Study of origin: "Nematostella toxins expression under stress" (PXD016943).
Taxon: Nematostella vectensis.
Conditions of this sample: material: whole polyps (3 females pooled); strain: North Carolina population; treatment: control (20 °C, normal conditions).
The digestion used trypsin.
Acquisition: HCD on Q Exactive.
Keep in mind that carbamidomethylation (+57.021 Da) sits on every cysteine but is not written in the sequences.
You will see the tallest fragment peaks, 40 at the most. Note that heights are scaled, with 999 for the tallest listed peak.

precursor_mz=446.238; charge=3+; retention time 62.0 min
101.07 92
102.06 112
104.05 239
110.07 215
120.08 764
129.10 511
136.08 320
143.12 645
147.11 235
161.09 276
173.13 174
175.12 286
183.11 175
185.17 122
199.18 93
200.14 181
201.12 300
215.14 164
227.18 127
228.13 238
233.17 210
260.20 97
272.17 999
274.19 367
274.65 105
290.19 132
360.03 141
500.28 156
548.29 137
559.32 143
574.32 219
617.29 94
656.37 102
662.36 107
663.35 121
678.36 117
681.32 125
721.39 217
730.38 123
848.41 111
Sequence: VDDHTLPSLSPR [65%]
Peak labels: 110.07: imm. H | 175.12: y1 | 228.13: y4-NH3++ | 272.17: y2 | 559.32: y5 | 656.37: y6 | 681.32: b6